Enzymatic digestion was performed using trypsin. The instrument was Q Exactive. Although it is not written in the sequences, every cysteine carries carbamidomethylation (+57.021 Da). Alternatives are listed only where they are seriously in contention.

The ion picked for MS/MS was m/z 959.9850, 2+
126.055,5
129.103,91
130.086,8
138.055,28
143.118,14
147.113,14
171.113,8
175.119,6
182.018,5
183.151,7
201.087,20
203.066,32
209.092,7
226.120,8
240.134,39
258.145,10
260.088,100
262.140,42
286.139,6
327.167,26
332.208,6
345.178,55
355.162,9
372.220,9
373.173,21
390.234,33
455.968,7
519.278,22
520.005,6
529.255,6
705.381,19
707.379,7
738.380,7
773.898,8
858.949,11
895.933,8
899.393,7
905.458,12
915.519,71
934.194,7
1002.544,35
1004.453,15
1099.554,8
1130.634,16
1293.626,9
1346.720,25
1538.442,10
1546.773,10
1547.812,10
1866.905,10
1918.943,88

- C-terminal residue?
  K = lysine.

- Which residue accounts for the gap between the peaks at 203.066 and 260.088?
  The gap amounts to 57.022; the matching residue is glycine (G) at residue mass 57.021.

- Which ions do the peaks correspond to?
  {"b3": 260.088, "y1-H2O": 129.103, "y8": 915.519, "a4": 345.178, "y2": 262.140, "int EK-H2O": 240.134, "y9": 1002.544, "y3": 390.234, "b2": 203.066, "y12": 1346.720, "y4": 519.278, "b4": 373.173, "int AE": 201.087, "y6": 705.381, "y10": 1130.634, "b10": 1004.453, "y1": 147.113, "int GI-CO": 143.118, "y16 2+": 858.949, "y14": 1546.773, "int EK": 258.145, "y3-H2O": 372.220, "b4-H2O": 355.162, "y14 2+": 773.898, "int GI": 171.113, "y1-NH3": 130.086, "y13 2+": 738.380, "int DGI": 286.139}

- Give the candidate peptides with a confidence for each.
  SDGIAETDKSPISVEKDK
Conf.: 0.99

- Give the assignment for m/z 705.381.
  The ion y6 accounts for m/z 705.381: the last 6 residues (SVEKDK), charge 1+.